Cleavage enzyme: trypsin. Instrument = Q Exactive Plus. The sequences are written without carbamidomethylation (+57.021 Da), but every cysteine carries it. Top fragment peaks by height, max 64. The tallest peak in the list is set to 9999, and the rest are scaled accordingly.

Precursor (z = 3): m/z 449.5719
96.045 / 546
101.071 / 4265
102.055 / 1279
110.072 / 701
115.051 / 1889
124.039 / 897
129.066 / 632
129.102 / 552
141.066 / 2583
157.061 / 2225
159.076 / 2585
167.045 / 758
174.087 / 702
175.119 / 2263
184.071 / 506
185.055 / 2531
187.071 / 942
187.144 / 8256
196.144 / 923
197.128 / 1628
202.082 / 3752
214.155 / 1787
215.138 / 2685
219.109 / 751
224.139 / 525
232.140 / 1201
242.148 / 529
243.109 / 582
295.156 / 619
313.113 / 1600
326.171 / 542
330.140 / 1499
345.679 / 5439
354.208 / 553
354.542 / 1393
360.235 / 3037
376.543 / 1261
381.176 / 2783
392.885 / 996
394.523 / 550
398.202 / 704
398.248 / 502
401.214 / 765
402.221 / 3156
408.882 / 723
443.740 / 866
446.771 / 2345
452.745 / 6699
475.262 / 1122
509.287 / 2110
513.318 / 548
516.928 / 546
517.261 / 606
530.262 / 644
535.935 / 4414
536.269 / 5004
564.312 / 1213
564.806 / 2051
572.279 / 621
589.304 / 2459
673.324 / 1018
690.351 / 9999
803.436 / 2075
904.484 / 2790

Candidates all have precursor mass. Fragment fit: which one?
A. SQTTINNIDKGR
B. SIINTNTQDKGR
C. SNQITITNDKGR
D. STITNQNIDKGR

C. Count of matched b and y ions: 4 for A, 5 for B, 15 for C and 5 for D.

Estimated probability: 99%
Peaks accounted for:
101.07 imm. Q
174.09 a2+
175.12 y1+
184.07 b2-H2O+
185.06 b2-NH3+
187.14 int. IT-CO
197.13 int. IT-H2O
202.08 b2+
214.16 int. QI-CO
215.14 int. IT
232.14 y2+
242.15 int. QI
243.11 int. NQ
295.16 y5++
313.11 b3-NH3+
330.14 b3+
345.68 y6++
360.24 y3+
402.22 y7++
443.74 y8-H2O++
452.75 y8++
475.26 y4+
509.29 y9++
564.31 y10-H2O++
564.81 y10-NH3++
572.28 y5-NH3+
589.30 y5+
673.32 y6-NH3+
690.35 y6+
803.44 y7+
904.48 y8+